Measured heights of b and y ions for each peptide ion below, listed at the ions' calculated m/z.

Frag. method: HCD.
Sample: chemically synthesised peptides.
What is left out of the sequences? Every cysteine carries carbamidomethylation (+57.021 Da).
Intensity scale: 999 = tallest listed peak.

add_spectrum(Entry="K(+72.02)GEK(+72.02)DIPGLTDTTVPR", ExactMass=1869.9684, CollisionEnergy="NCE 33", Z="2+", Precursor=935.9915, MZ=[175.119,258.145,272.172,371.240,387.187,472.288,528.788,573.336,587.304,688.362,702.330,789.410,815.415,902.494,959.516,969.489,1056.568,1169.652,1284.679,1484.796,1613.838,1670.859], relInt=[102,61,76,14,176,12,12,104,96,20,166,49,42,15,61,7,999,112,128,45,12,24], ann=["y1","b2","y2","y3","b3","y4","y10(2+)","y5","b4","y6","b5","y7","b6","y8","y9","b8","y10","y11","y12","y13","y14","y15"])

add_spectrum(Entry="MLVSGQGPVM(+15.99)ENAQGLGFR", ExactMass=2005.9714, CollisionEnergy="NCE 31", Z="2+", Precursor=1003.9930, MZ=[175.119,245.132,322.187,344.200,379.209,431.232,492.293,496.251,549.314,616.312,677.373,696.340,748.410,832.396,862.453,869.455,1138.531,1145.533,1259.576,1330.613,1334.652,1391.674,1519.732], relInt=[999,969,270,249,580,309,24,178,359,402,170,326,109,178,108,42,331,137,94,82,55,498,100], ann=["y1","b2","y2","b3","y3","b4","y4","y9(2+)","y5","b6","y6","y13(2+)","y7","y16(2+)","y8","b9","y10","b11","b12","b13","y12","y13","y14"])

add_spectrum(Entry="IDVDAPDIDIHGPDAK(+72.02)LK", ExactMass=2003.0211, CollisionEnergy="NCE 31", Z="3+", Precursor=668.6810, MZ=[147.113,229.118,260.197,328.187,400.729,443.214,460.313,469.259,514.251,525.801,531.350,583.314,639.856,646.377,697.370,726.330,737.346,743.430,745.896,781.415,800.451,838.928,839.415,888.462,929.465,937.510,945.976,954.441,1050.594,1067.526,1165.621,1278.705,1393.732,1490.785,1561.822], relInt=[600,999,130,111,2,115,538,162,51,110,207,124,114,13,70,26,7,153,851,419,488,279,234,141,9,420,133,48,110,22,162,28,52,49,2], ann=["y1","b2","y2","b3","y7(2+)","b4","y3","y8(2+)","b5","y9(2+)","y4","y10(2+)","y11(2+)","y5","y12(2+)","b7","b14(2+)","y6","y13(2+)","y14(2+)","y7","y15(2+)","b8","y16(2+)","b17(2+)","y8","y17(2+)","b9","y9","b10","y10","y11","y12","y13","y14"])

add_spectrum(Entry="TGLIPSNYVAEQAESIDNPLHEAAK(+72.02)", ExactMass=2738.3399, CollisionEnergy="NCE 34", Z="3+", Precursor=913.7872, MZ=[110.071,159.076,272.160,290.171,385.245,419.227,482.297,627.310,733.860,837.446,951.489,1066.516,1178.059,1266.632,1395.675,1466.712,1594.771,1794.850], relInt=[277,192,999,282,142,118,111,188,96,173,186,194,283,271,130,247,114,232], ann=["y1(2+)","b2","b3","y2","b4","y7(2+)","b5","y5","y13(2+)","y7","y8","y9","y21(2+)","y11","y12","y13","y14","y16"])

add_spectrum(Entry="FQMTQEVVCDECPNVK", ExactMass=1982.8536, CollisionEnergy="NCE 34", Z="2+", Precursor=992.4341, MZ=[147.113,246.181,276.134,360.224,407.175,457.277,508.222,617.308,636.281,746.350,765.324,861.377,864.392,1021.408,1120.476,1219.545,1348.587,1476.646,1577.693,1708.734], relInt=[86,62,999,66,102,904,43,254,33,159,59,138,24,433,368,237,180,53,110,49], ann=["y1","y2","b2","y3","b3","y4","b4","y5","b5","y6","b6","y7","b7","y8","y9","y10","y11","y12","y13","y14"])

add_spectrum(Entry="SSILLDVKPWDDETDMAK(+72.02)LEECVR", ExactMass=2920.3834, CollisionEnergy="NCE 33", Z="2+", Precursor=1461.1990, MZ=[175.119,288.155,401.239,514.324,629.350,728.419], relInt=[211,999,900,209,458,95], ann=["y1","b3","b4","b5","b6","b7"])

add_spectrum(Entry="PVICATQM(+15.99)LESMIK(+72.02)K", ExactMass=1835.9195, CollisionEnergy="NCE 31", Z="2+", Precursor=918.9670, MZ=[147.113,197.128,310.213,347.229,460.313,591.353,598.307,642.328,648.831,678.385,770.387,807.428,820.906,920.512,1067.547,1159.549,1195.606,1246.581,1296.654,1367.691], relInt=[190,999,285,473,113,84,28,64,7,184,4,59,5,104,65,5,33,11,121,86], ann=["y1","b2","b3","y2","y3","y4","y9(2+)","b6","y10(2+)","y5","b7","y6","y13(2+)","y7","y8","b10","y9","b11","y10","y11"])

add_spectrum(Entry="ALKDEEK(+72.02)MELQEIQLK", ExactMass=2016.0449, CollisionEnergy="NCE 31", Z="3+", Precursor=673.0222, MZ=[147.113,185.128,260.197,313.223,379.724,388.255,428.250,443.729,501.340,509.250,557.293,573.771,630.382,666.366,686.336,694.342,758.441,795.408,815.406,871.525,886.452,973.511,1017.492,1131.608,1146.535,1259.619], relInt=[999,125,223,27,22,246,26,169,219,42,68,41,351,11,171,17,311,4,87,245,247,44,106,59,208,23], ann=["y1","b2","y2","b3","y6(2+)","y3","b4","b7(2+)","y4","b8(2+)","b5","b9(2+)","y5","y10(2+)","b6","b11(2+)","y6","y12(2+)","b13(2+)","y7","b7","y15(2+)","b8","y9","b9","b10"])

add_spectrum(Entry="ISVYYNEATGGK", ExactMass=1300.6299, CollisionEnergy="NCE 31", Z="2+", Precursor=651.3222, MZ=[147.113,201.123,204.134,261.156,300.192,362.203,420.198,433.241,551.264,562.283,676.326,740.361,839.389,1002.453,1098.510,1101.521,1188.553], relInt=[183,757,178,209,181,287,6,434,31,251,458,63,849,999,4,257,272], ann=["y1","b2","y2","y3","b3","y4","y8(2+)","y5","y10(2+)","y6","y7","b6","y8","y9","b10","y10","y11"])

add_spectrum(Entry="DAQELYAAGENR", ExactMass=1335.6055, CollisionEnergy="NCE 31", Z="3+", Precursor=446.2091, MZ=[145.085,175.119,187.071,209.606,238.117,273.635,289.162,315.130,390.685,418.204,444.173,475.226,546.263,557.257,617.300,720.320,780.363,791.357,893.448,1022.490], relInt=[11,691,299,24,25,50,218,90,83,154,459,999,927,282,458,16,108,50,8,9], ann=["y2(2+)","y1","b2","y3(2+)","y4(2+)","y5(2+)","y2","b3","y7(2+)","y3","b4","y4","y5","b5","y6","b6","y7","b7","y8","y9"])

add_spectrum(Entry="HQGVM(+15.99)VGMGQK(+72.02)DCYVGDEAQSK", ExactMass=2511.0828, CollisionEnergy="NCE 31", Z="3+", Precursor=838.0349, MZ=[147.113,162.077,234.145,266.125,323.146,362.203,417.204,422.215,433.241,521.234,562.283,569.250,677.310,734.332,758.821,828.862,833.400,913.402,996.463,1123.990,1188.019,1516.634], relInt=[122,4,235,32,12,174,28,60,213,2,247,13,135,999,6,15,673,17,216,15,3,4], ann=["y1","b3(2+)","y2","b2","b3","y3","y8(2+)","b4","y4","b10(2+)","y5","b5","y6","y7","b13(2+)","y14(2+)","y8","b9","y9","y20(2+)","y21(2+)","b13"])

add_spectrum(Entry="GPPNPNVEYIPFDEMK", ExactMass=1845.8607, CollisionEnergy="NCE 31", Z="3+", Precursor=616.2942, MZ=[147.113,155.081,252.134,278.153,366.177,383.676,407.196,463.230,522.223,577.273,669.291,676.341,741.353,766.344,805.384,968.447,1042.491,1081.531,1270.602], relInt=[232,409,52,92,123,269,33,16,129,83,142,97,12,999,229,90,94,102,12], ann=["y1","b2","b3","y2","b4","y6(2+)","y3","b5","y4","b6","y5","b7","y12(2+)","y6","b8","b9","y8","b10","y10"])

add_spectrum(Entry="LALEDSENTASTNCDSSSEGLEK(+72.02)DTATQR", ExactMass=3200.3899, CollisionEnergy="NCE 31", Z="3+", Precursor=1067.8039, MZ=[175.119,185.128,298.213,404.225,427.255,475.262,510.751,542.282,576.310,629.314,691.337,758.357,872.400,891.453,973.447,1020.496,1044.484,1114.982,1133.580,1190.601,1319.644,1364.075,1406.676,1450.117,1493.708,1506.638], relInt=[335,191,82,570,55,542,37,150,395,13,416,17,82,311,178,515,52,383,145,999,138,119,77,52,43,53], ann=["y1","b2","b3","y3","b4","y4","y8(2+)","b5","y5","b6","y6","b7","b8","y7","b9","y8","b10","y20(2+)","y9","y10","y11","b25(2+)","y12","b27(2+)","y13","b14"])